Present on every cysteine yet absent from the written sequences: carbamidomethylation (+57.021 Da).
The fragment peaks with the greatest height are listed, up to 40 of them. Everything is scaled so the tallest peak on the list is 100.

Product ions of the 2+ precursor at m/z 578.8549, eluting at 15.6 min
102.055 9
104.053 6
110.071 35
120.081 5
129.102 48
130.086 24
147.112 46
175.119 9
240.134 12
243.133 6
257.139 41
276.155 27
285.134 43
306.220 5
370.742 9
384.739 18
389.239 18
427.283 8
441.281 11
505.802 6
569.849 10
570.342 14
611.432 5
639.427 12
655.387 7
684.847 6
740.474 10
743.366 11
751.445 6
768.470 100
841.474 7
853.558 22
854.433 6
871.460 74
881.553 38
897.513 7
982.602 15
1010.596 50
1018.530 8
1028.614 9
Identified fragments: {"102.06": "imm. E", "129.10": "y1-H2O", "130.09": "y1-NH3", "147.11": "y1", "243.13": "internal LE", "276.16": "y2", "384.74": "b7(2+)", "389.24": "y3", "441.28": "b8(2+)", "505.80": "b9(2+)", "569.85": "p-H2O(2+)", "570.34": "p-NH3(2+)", "611.43": "a6", "639.43": "b6", "740.47": "a7", "751.45": "b7-NH3", "768.47": "b7", "853.56": "a8", "881.55": "b8", "982.60": "a9", "1010.60": "b9"}
Matches:
1) RKVAALEIEK 90%
PTMs: none
Formula: C51H93N15O15
Calculated mass: 1155.6976 Da
Share of listed intensity explained: 62%
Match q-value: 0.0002
Protein: Protein VAC14 homolog (VAC14, Q08AM6)
Location: 26-35
Protein's organism: Homo sapiens
Order not fixed by the main ion series: R1-L6

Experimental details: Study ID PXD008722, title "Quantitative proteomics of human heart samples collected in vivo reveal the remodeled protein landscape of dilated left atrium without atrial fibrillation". The sample was taken from Homo sapiens. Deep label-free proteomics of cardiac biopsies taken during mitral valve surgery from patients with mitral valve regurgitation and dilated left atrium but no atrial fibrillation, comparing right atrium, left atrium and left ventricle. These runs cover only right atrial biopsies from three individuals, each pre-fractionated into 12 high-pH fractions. The protein sample was treated with trypsin for digestion. For these measurements the instrument was Q Exactive and fragmentation was done by HCD.